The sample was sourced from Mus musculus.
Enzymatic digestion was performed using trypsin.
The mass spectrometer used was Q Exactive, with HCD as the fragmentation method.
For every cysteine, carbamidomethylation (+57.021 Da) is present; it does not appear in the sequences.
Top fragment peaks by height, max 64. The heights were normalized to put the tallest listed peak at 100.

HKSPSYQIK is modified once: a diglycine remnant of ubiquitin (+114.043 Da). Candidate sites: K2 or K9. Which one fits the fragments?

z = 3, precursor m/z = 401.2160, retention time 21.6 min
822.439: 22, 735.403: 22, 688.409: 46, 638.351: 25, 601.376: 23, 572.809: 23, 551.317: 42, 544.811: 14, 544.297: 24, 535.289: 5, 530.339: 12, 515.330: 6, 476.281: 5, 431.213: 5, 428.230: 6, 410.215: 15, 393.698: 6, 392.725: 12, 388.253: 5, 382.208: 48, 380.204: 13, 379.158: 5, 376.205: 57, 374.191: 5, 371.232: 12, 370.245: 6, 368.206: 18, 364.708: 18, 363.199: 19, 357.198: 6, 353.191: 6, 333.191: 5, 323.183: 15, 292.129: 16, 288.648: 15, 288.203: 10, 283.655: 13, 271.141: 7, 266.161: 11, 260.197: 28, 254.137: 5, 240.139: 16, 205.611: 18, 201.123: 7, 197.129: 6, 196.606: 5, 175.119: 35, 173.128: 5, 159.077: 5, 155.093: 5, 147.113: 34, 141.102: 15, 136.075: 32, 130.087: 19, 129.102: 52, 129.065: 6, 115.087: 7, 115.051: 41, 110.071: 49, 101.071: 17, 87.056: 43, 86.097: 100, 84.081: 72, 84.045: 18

The position is K2, as in HK(+114.04)SPSYQIK. Fits K2, not K9: y(1) at 147.113, y(2) at 260.197 and y(4) at 551.317.

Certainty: 99%
Ion assignments: 86.097 [L/I immonium], 84.081 [K-NH3 immonium], 129.102 [y(1)-H2O], 110.071 [H immonium], 551.317 [y(4)], 147.113 [y(1)], 136.075 [Y immonium], 260.197 [y(2)], 638.351 [y(5)], 735.403 [y(6)], 822.439 [y(7)], 130.087 [y(1)-NH3], 84.045 [Q-NH3 immonium], 368.206 [y(6)++], 101.071 [Q immonium], 380.204 [b(2)], 371.232 [y(3)-NH3], 370.245 [y(3)-H2O], 388.253 [y(3)]